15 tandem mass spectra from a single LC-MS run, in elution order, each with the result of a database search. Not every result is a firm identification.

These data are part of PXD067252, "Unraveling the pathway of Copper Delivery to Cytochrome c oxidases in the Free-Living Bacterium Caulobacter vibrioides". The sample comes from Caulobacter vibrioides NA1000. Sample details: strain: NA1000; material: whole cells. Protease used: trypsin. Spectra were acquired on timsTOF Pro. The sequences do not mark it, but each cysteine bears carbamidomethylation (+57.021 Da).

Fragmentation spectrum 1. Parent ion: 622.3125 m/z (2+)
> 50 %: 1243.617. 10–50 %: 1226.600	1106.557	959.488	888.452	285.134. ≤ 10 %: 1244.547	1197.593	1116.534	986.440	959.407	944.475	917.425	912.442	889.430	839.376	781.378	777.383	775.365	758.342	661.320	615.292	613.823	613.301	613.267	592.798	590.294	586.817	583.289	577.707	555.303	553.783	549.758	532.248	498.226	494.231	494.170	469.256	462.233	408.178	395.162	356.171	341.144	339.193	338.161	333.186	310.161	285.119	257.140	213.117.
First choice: HFALNAQETGR
Estimated confidence: 99%
Modified residues: none
Monoisotopic mass: 1242.6105 Da
Precursor mass error: -0.1 ppm
Matched intensity: 77%
From protein: Beta-glucosidase (CCNA_01832, A0A0H3C8A9)
Assignments: 333.186: y3, 462.233: y4, 590.294: y5, 661.320: y6, 775.365: y7, 888.452: y8, 959.488: y9, 1106.557: y10, 553.783: y10++, 285.134: b2, 356.171: b3, 469.256: b4, 758.342: y7-NH3, 338.161: b3-H2O, 498.226: b9-NH3++, 257.140: a2, 613.301: p-H2O++, 1243.617: p

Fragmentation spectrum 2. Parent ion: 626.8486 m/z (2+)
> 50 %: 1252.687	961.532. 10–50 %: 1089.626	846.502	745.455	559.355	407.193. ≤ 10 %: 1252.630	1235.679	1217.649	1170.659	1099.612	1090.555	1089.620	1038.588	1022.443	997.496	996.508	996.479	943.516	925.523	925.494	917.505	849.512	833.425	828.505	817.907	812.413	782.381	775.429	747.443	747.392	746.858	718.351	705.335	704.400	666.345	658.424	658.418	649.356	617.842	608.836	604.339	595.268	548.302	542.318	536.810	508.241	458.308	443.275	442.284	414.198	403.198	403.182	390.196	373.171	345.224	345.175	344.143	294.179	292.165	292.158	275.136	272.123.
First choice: YKDTSVTLGLR
Estimated confidence: 99%
Modified residues: none
Monoisotopic mass: 1251.6823 Da
Precursor mass error: +0.3 ppm
Matched intensity: 72%
From protein: Peptidoglycan-associated outer membrane lipoprotein (CCNA_00784, A0A0H3C7T2)
Assignments: 345.224: y3, 458.308: y4, 559.355: y5, 658.424: y6, 745.455: y7, 846.502: y8, 961.532: y9, 1089.626: y10, 292.165: b2, 407.193: b3, 508.241: b4, 595.268: b5, 943.516: y9-H2O, 275.136: b2-NH3, 617.842: p-H2O++, 1252.687: p, 345.175: KDT internal, 403.182: DTSV internal

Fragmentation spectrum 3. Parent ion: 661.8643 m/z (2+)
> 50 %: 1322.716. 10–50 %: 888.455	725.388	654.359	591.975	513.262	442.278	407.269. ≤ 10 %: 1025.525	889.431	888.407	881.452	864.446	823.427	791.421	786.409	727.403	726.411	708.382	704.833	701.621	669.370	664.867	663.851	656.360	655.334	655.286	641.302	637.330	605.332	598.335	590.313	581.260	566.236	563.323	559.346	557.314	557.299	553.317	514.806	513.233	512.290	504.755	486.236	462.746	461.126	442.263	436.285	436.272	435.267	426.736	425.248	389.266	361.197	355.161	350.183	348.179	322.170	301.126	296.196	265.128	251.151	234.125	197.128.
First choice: LALHYAPDAPVR
Estimated confidence: 99%
Modified residues: none
Monoisotopic mass: 1321.7143 Da
Precursor mass error: -0.2 ppm
Matched intensity: 56%
From protein: Threonylcarbamoyl-AMP synthase (CCNA_03501, A0A0H3CDG1)
Assignments: 442.278: y4, 557.299: y5, 654.359: y6, 725.388: y7, 888.455: y8, 1025.525: y9, 513.262: y9++, 605.332: y11++, 435.267: b4, 598.335: b5, 669.370: b6, 881.452: b8, 425.248: y4-NH3, 637.330: y6-NH3, 504.755: y9-NH3++, 1322.716: p, 355.161: APDA internal

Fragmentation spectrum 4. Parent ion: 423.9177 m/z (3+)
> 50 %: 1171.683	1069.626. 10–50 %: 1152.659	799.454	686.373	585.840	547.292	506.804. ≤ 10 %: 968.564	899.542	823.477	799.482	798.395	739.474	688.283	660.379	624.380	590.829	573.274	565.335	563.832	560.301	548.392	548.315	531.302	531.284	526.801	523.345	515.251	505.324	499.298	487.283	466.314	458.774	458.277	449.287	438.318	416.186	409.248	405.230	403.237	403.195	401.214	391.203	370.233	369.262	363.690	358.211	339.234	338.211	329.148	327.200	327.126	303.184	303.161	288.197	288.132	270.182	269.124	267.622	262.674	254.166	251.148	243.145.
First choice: VTGPVLRPFQR
Estimated confidence: 99%
Modified residues: none
Monoisotopic mass: 1268.7353 Da
Precursor mass error: -3.2 ppm
Matched intensity: 50%
From protein: YGGT family membrane protein (CCNA_03736, A0A0H3CCC2)
Assignments: 303.184: y2, 547.292: y4, 458.277: y7++, 506.804: y8++, 1069.626: y9, 585.840: y10++, 548.315: b10++, 686.373: y5-NH3, 799.454: y6-NH3, 526.801: y9-NH3++, 1152.659: y10-H2O, 369.262: VLR internal, 466.314: PVLR internal

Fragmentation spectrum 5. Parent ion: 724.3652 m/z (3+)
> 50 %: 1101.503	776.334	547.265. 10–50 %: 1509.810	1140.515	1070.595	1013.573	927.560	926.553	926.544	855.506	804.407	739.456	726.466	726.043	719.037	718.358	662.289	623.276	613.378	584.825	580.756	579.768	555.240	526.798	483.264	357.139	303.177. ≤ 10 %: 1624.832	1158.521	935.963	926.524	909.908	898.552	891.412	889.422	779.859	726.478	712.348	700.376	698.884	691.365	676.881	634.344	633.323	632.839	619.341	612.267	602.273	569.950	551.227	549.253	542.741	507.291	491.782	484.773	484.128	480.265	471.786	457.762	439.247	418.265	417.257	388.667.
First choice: FLRPVLEASGPDLNDPM(ox)QR
Estimated confidence: 99%
Modified residues: oxidation on M17
Monoisotopic mass: 2170.0841 Da
Precursor mass error: -4.7 ppm
Matched intensity: 73%
From protein: NfeD-related membrane protease regulator (CCNA_03484, A0A0H3CD70)
Assignments: 303.177: y2, 547.265: y4, 662.289: y5, 776.334: y6, 388.667: y6++, 889.422: y7, 1101.503: y9, 1158.521: y10, 579.768: y10++, 623.276: y11++, 779.859: y14++, 417.257: b3, 613.378: b5, 726.466: b6, 855.506: b7, 926.544: b8, 1013.573: b9, 507.291: b9++, 1070.595: b10, 1509.810: b14, 1624.832: b15, 483.264: y4-CH4SO, 542.741: y9-NH3++, 1140.515: y10-H2O, 526.798: b10-H2O++, 632.839: b12-H2O++, 633.323: b12-NH3++, 804.407: b15-NH3++, 898.552: a8, 718.358: p-H2O+++, 357.139: SGPD internal, 555.240: PDLND internal

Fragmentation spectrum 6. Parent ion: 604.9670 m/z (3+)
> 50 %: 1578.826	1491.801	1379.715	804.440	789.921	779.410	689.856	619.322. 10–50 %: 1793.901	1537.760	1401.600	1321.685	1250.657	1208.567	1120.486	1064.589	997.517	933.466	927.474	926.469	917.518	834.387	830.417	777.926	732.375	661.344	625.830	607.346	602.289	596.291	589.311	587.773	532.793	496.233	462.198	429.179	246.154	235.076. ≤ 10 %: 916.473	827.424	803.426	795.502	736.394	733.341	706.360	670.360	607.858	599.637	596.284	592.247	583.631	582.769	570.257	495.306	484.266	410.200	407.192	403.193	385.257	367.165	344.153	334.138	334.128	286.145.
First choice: SM(ox)SLGAADFIGKPFEAR
Estimated confidence: 99%
Modified residues: oxidation on M2
Monoisotopic mass: 1811.8876 Da
Precursor mass error: -4.7 ppm
Matched intensity: 45%
From protein: Two-component receiver domain protein (CCNA_00625, A0A0H3C5W1)
Assignments: 246.154: y2, 619.322: y5, 804.440: y7, 917.518: y8, 1064.589: y9, 532.793: y9++, 1250.657: y11, 625.830: y11++, 1321.685: y12, 661.344: y12++, 689.856: y13++, 1491.801: y14, 1578.826: y15, 789.921: y15++, 235.076: b2, 602.289: y5-NH3, 334.138: ADF internal

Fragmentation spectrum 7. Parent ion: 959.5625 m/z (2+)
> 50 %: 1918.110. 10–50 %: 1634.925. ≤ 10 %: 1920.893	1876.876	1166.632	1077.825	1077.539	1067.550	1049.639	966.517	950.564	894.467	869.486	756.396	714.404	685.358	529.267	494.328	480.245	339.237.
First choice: LGIPLKEQAVLAGVEGAPR
Estimated confidence: 90%
Modified residues: none
Monoisotopic mass: 1917.1047 Da
Precursor mass error: +3.0 ppm
Matched intensity: 85%
From protein: ABC transporter-associated protein SufB (sufB, A0A0H3C9H3)
Assignments: 529.267: y5, 685.358: y7, 756.396: y8, 869.486: y9, 1634.925: y16, 494.328: b5, 950.564: b9, 1049.639: b10, 1918.110: p

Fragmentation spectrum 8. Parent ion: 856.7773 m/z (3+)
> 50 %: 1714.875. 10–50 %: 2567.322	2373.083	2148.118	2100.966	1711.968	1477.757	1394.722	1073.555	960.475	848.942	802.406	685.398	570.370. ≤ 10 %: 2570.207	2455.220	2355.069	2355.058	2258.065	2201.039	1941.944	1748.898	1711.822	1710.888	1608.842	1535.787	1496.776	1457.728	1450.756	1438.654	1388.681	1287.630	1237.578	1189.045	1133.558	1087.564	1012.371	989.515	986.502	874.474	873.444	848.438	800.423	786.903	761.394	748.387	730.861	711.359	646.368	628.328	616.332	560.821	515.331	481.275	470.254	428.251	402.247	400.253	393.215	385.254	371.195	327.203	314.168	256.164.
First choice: LSGYPLHVVHQYTISAGEALDAAR
Estimated confidence: 90%
Modified residues: none
Monoisotopic mass: 2567.3132 Da
Precursor mass error: -1.2 ppm
Matched intensity: 22%
From protein: Exopolyphosphatase (ppx1, A0A0H3C928)
Assignments: 616.332: y6, 802.406: y8, 873.444: y9, 960.475: y10, 1073.555: y11, 2148.118: y20, 2455.220: y23, 1394.722: b12, 748.387: b13++, 1608.842: b14, 848.438: b15++, 1477.757: b13-H2O, 1748.898: b16-H2O, 314.168: EAL internal, 371.195: GEAL internal

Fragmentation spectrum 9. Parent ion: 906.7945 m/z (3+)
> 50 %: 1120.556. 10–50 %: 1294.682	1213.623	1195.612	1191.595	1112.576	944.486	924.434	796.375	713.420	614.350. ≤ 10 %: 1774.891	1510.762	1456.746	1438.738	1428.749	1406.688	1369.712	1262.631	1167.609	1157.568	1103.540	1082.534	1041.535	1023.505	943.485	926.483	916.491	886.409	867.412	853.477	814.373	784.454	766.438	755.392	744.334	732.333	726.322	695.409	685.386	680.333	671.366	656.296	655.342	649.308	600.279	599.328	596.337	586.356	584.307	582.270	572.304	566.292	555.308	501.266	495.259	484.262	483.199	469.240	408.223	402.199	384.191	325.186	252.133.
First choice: LVSGGSLVACPATVGSAAPVGAFSCQVR
Estimated confidence: 99%
Modified residues: only the fixed ones
Monoisotopic mass: 2717.3629 Da
Precursor mass error: -0.5 ppm
Matched intensity: 80%
From protein: OAR protein (CCNA_00974, A0A0H3C6X0)
Assignments: 649.308: y5, 796.375: y6, 867.412: y7, 924.434: y8, 1023.505: y9, 1120.556: y10, 1191.595: y11, 1262.631: y12, 1406.688: y14, 1774.891: y18, 501.266: b6, 614.350: b7, 713.420: b8, 784.454: b9, 944.486: b10, 1041.535: b11, 1112.576: b12, 1213.623: b13, 1369.712: b15, 1456.746: b16, 596.337: b7-H2O, 695.409: b8-H2O, 766.438: b9-H2O, 926.483: b10-H2O, 1195.612: b13-H2O, 1294.682: b14-H2O, 1438.738: b16-H2O, 586.356: a7, 916.491: a10, 1428.749: a16, 325.186: APVG internal

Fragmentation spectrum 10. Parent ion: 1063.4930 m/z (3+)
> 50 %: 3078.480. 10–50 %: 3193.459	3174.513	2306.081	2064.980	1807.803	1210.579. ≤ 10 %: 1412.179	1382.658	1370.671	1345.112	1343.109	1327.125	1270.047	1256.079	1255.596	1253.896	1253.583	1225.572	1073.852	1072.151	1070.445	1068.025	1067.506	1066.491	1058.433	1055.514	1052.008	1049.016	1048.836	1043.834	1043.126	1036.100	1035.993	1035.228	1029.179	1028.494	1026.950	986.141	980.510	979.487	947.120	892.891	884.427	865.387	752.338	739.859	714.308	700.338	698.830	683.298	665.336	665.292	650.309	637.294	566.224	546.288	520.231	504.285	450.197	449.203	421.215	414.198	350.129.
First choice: AYDVSFSLGDGLRPGSTADANDEAQFSELR
Estimated confidence: 90%
Modified residues: none
Monoisotopic mass: 3187.4694 Da
Precursor mass error: -3.8 ppm
Matched intensity: 23%
From protein: Phosphomethylpyrimidine synthase (thiC, B8GX84)
Assignments: 504.285: y4, 979.487: y8, 1807.803: y17, 1067.506: y20++, 2306.081: y22, 1253.583: y24++, 1327.125: y25++, 1370.671: y26++, 947.120: y27+++, 350.129: b3, 449.203: b4, 683.298: b6, 1225.572: b12, 739.859: b14++, 1343.109: b26++, 665.292: b6-H2O, 752.338: b7-H2O, 414.198: PGSTA internal

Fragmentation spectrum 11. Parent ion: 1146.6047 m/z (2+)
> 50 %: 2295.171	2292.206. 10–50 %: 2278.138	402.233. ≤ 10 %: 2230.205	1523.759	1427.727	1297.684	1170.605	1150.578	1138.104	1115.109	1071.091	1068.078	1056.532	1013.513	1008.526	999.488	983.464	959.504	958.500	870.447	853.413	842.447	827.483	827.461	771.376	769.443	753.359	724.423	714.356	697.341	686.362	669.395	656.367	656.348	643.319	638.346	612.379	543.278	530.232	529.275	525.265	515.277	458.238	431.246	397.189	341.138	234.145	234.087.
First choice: SAPSSLILPGLM(ox)TPSGGYKPFR
Estimated confidence: 60%
Not ruled out: something unlisted (40%)
Assignments: 1008.526: y9, 1523.759: y14, 543.278: b6, 656.367: b7, 769.443: b8, 525.265: b6-H2O, 638.346: b7-H2O, 1138.104: p-NH3++, 2292.206: p

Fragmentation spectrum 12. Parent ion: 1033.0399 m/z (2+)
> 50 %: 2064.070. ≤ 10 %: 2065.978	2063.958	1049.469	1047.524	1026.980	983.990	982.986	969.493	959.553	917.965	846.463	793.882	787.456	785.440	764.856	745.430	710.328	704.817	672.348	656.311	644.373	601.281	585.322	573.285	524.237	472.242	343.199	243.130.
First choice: VKDLSEITIQDIDDLYGK
Estimated confidence: 60%
Not ruled out: something unlisted (40%)
Assignments: 710.328: y6, 343.199: b3, 672.348: b6, 785.440: b7, 1049.469: y9-NH3

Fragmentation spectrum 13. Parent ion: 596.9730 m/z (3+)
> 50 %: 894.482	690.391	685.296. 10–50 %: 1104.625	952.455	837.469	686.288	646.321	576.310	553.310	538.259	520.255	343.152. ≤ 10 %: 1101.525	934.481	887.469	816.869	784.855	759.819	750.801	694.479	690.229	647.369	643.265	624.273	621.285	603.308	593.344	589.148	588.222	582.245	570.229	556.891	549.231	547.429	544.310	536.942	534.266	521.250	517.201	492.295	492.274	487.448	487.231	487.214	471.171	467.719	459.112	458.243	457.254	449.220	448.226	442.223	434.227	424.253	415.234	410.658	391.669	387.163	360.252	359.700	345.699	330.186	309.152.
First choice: HDVSVM(ox)PLGFPTGFLR
Estimated confidence: 90%
Modified residues: oxidation on M6
Monoisotopic mass: 1787.9029 Da
Precursor mass error: -3.2 ppm
Matched intensity: 65%
From protein: Membrane-bound aldehyde dehydrogenase, large subunit (CCNA_02352, A0A0H3CA84)
Assignments: 492.295: y4, 593.344: y5, 690.391: y6, 345.699: y6++, 837.469: y7, 894.482: y8, 1104.625: y10, 538.259: b5, 685.296: b6, 343.152: b6++, 448.226: b8++, 952.455: b9, 576.310: y5-NH3, 544.310: y10-NH3++, 520.255: b5-H2O, 467.719: b9-H2O++, 415.234: PLGF internal

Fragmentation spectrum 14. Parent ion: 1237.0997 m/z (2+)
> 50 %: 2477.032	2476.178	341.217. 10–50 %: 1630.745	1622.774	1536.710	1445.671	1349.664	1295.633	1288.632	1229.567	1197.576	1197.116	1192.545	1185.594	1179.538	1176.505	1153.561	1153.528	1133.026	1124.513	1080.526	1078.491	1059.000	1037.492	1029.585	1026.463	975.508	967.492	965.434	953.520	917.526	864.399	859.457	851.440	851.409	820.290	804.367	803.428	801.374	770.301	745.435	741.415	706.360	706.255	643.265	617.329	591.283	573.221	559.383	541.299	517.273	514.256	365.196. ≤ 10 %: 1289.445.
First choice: LVFTGDAFDASAVTTLCYEAPPK
Estimated confidence: 90%
Modified residues: only the fixed ones
Monoisotopic mass: 2472.1883 Da
Precursor mass error: -1.4 ppm
Matched intensity: 19%
From protein: FkbM methyltransferase family protein (CCNA_01165, A0A0H3C7G3)
Assignments: 341.217: y3, 541.299: y5, 864.399: y7, 1349.664: y12, 1622.774: y15, 851.440: b8, 1037.492: b10, 1124.513: b11

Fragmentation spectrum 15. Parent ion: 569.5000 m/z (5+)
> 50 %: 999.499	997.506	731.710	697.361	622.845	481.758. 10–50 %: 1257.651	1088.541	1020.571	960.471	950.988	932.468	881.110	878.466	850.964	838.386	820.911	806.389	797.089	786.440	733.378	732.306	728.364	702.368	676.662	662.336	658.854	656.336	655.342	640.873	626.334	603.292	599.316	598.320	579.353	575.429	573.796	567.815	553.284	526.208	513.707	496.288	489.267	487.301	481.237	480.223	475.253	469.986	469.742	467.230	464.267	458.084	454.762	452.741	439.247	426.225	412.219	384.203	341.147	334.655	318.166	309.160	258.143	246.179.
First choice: LVAGDPVSGHRPSVDVLFNSVAHAVGDK
Estimated confidence: 90%
Modified residues: none
Monoisotopic mass: 2842.4726 Da
Precursor mass error: -3.2 ppm
Matched intensity: 16%
From protein: Protein-glutamate methylesterase/protein-glutamine glutaminase 1 (cheB1, O87717)
Assignments: 489.267: y5, 626.334: y6, 697.361: y7, 997.506: y10, 1257.651: y12, 553.284: y16+++, 702.368: y20+++, 820.911: y16-NH3++